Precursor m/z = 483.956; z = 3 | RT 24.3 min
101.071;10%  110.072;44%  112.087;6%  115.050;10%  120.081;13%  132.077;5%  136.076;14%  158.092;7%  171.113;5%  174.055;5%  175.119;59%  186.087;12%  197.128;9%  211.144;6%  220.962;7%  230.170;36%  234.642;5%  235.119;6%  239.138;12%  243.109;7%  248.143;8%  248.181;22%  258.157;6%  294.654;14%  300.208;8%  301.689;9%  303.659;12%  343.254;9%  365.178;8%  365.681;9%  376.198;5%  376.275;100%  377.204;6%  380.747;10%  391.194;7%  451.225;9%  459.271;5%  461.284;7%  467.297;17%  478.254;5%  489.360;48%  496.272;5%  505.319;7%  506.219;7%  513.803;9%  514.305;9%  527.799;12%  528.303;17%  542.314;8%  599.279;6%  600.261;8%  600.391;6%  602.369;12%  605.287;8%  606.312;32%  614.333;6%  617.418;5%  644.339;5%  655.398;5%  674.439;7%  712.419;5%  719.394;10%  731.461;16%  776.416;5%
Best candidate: [TMT6plex]-M[Oxidation]TQLGGQIK[TMT6plex], very strong, 99%
Calculated monoisotopic mass: 1448.8427 Da | Bond coverage: 8 of 8 | Measured neutral mass: 1448.846 Da | Order taken from the database: none
Fragment matches: 101.07 [Imm-Q], 230.17 [intact tag], 243.11 [int(GGQ)], 376.28 [y1+], 377.20 [b1+], 478.25 [b2+], 489.36 [y2+], 542.31 [b3-CH4SO+], 600.39 [y3-NH3+], 606.31 [b3+], 617.42 [y3+], 655.40 [b4-CH4SO+], 674.44 [y4+], 712.42 [b5-CH4SO+], 719.39 [b4+], 731.46 [y5+], 776.42 [b5+]

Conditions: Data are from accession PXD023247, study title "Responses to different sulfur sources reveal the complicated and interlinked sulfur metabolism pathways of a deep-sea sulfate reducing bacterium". Taxon: Oceanidesulfovibrio marinus. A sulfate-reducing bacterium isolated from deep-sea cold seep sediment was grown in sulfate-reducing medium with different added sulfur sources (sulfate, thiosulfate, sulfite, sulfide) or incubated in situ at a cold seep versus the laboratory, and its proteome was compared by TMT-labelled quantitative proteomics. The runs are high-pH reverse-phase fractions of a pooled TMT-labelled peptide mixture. Sample conditions: run type: fraction series; strain: CS1; material: cells. Peptides were generated by digestion with trypsin. Fragment spectra were generated by HCD and measured on Q Exactive Plus.